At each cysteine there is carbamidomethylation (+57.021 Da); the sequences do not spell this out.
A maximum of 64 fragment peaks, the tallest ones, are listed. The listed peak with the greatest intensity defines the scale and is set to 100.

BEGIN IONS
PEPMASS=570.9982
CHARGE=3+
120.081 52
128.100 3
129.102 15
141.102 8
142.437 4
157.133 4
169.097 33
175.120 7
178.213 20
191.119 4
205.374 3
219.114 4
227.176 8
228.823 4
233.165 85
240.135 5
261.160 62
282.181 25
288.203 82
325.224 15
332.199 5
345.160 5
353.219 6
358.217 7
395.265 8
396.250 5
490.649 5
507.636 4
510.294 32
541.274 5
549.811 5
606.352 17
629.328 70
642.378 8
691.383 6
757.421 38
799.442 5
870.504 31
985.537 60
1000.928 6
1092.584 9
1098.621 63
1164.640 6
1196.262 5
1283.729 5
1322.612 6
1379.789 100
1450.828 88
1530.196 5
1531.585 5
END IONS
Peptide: IFAPAILDIKPEDLR (confidence 0.99)
Molecular formula: C80H131N19O22; Monoisotopic mass: 1709.9716 Da; Error: +0.7 ppm; Backbone bonds with an ion: 11 of 14; Neutral mass: 1709.973 Da; Order taken from the database: P4-A5, P11-D13
Fragment matches: F immonium 120.081 | AP-CO internal 141.102 | AP internal 169.097 | y1 175.120 | FA-CO internal 191.119 | FA internal 219.114 | IL internal 227.176 | a2 233.165 | APA internal 240.135 | b2 261.160 | PAI internal 282.181 | y2 288.203 | b3 332.199 | APAI internal 353.219 | PAIL internal 395.265 | PAILD internal 510.294 | y9(2+) 549.811 | y10(2+) 606.352 | y5 629.328 | y6 757.421 | y14(2+) 799.442 | y7 870.504 | y8 985.537 | y9 1098.621 | y12 1379.789 | y13 1450.828

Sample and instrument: Species listed for the study: Spodoptera frugiperda and Trichoplusia ni. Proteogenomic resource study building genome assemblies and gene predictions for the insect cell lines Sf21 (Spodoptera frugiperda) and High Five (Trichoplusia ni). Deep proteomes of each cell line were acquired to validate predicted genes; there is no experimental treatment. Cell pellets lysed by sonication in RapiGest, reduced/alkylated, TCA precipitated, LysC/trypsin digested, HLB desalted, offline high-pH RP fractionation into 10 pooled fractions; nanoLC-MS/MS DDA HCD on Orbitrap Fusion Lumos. Recorded for this sample: strain: High Five; material: cells; extract: tryptic peptides, high pH reversed-phase prefractionated; method: MaxQuant Andromeda peak list, HCD FTMS. Protease used: trypsin. Fragment peaks have been charge-reduced to 1+ wherever their charge could be determined.